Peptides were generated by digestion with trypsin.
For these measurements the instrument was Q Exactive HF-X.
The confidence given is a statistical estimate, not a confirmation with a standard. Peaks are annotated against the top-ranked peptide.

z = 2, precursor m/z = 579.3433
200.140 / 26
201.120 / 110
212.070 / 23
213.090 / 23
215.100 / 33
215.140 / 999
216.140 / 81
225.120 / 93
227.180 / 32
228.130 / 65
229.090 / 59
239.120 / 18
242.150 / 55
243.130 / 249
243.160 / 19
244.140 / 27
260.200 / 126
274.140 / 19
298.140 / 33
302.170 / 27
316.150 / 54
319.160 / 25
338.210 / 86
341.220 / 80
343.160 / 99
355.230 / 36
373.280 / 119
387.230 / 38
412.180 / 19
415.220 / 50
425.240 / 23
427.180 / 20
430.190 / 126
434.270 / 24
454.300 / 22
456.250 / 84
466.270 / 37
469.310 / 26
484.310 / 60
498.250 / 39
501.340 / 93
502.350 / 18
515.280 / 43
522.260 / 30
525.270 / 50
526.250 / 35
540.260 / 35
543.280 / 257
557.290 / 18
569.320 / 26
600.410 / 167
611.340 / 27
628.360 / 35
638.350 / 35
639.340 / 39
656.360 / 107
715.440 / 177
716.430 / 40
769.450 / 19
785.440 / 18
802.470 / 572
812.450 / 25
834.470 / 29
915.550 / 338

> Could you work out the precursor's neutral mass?
1156.672 Da, obtained as 2 × (m/z − 1.00728).

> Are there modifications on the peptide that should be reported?
No, none to report.

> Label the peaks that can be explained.
y2 +IK (260.200), y3 +L (373.280), y4 +Q (501.340), y5 +V (600.410), y6 +D (715.440), y7 +S (802.470), y8 +L (915.550), b2 +EI (243.130), y4-NH3 (484.310), y7-NH3 (785.440), b2-H2O (225.120), b3-H2O (338.210), b4-H2O (425.240), b5-H2O (540.260), b6-H2O (639.340), a2 (215.140), internal QL (242.150), internal LSD-H2O (298.140), internal LSD (316.150), internal VQL (341.220), internal DVQ (343.160), internal LSDV (415.220), internal VQLI (454.300), internal DVQL (456.250)

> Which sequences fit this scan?
* EILSDVQLIK (99%)